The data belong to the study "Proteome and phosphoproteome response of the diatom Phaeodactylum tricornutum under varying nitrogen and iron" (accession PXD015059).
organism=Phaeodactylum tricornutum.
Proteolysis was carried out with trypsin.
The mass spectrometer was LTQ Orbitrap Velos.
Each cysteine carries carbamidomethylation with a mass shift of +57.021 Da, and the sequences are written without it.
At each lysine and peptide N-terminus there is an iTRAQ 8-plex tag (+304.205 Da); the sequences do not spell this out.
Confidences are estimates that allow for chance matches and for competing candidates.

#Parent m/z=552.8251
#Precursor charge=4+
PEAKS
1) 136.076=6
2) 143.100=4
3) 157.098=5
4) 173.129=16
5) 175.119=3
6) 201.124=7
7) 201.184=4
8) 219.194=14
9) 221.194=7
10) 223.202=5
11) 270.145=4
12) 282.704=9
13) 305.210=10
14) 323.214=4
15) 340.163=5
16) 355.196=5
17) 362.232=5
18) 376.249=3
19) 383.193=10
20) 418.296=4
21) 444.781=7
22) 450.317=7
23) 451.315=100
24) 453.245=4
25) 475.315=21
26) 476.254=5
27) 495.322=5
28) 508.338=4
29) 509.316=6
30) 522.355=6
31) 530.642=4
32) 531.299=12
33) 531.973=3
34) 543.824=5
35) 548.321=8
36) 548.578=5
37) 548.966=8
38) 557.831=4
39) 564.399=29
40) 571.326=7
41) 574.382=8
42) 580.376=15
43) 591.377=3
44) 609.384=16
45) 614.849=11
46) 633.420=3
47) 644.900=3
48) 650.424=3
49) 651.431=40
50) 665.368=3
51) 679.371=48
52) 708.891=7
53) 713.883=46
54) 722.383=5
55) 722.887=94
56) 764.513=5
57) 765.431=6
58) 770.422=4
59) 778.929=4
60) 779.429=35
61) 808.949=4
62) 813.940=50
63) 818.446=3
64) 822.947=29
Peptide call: GLVASRPENESLSLK (0.99)
Molecular formula: C82[13C]14H166N26[15N]2O30
Monoisotopic mass: 2207.2735 Da
Mass error: -1.0 ppm
Explained intensity: 72%
Bonds covered: 11 of 14
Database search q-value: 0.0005
Observed mass: 2207.271 Da
Assignments: 451.315 is y1, 564.399 is y2, 282.704 is y2++, 651.431 is y3, 764.513 is y4, 362.232 is b1, 475.315 is b2, 574.382 is b3, 444.781 is b6++, 557.831 is b8++, 614.849 is b9++, 679.371 is b10++, 722.887 is b11++, 779.429 is b12++, 822.947 is b13++, 633.420 is y3-H2O, 808.949 is y12-H2O++, 713.883 is b11-H2O++, 770.422 is b12-H2O++, 813.940 is b13-H2O++, 548.321 is prec-H2O++++, 173.129 is int(SL-CO), 201.124 is int(SL), 305.210 is intact tag